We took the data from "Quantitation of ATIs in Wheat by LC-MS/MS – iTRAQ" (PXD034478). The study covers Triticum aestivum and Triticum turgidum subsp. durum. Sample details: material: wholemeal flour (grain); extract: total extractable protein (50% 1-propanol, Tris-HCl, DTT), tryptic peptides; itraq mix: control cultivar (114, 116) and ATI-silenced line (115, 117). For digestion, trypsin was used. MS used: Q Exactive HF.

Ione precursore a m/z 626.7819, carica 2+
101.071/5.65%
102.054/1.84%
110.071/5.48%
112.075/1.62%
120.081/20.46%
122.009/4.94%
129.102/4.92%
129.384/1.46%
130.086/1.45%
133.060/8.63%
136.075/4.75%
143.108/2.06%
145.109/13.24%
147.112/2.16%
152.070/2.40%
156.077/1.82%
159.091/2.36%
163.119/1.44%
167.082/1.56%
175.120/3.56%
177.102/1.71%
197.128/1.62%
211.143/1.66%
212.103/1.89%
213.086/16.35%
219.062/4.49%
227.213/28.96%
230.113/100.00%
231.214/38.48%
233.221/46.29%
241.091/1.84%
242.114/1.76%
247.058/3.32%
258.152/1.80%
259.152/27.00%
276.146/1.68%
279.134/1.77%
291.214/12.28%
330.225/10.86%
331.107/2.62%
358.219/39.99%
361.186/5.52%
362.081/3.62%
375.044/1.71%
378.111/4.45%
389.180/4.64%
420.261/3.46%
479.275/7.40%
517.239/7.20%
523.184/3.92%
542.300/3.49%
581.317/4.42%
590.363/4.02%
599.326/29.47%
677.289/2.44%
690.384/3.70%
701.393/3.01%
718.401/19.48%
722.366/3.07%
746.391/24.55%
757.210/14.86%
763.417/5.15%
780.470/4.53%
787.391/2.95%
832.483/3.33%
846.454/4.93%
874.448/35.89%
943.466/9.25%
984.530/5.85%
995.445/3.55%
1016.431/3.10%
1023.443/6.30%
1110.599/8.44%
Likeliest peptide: [+144.1021]-NVPSGFQC[+45.9877]PN, 99%
Modifications: an iTRAQ 4-plex tag on the N-terminus and methylthio (MMTS) blocking on C8 | Calculated monoisotopic mass: 1251.5498 Da | Precursor mass error: -0.5 ppm | Intensity explained: 59% | Cleavages seen: 8 of 9 | Taxon: Triticum aestivum | Neutral mass: 1251.549 Da
Matched peaks:
- y1, 133.06
- y2, 230.11
- b1, 259.15
- b2, 358.22
- b4, 542.30
- b5, 599.33
- b6, 746.39
- b7, 874.45
- b8, 1023.44
- y2-18, 212.10
- y2-17, 213.09
- y3-17, 362.08
- b5-18, 581.32
- a2, 330.23
- a6, 718.40
- a7, 846.45
- a8, 995.45
- int(VP), 197.13
- int(C[+45.9877]P-28), 219.06
- int(PSG), 242.11
- int(C[+45.9877]P), 247.06
- int(PSGF), 389.18
- int(PSGFQ), 517.24
- imm. Q, 101.07
- imm. F, 120.08
- intact tag, 145.11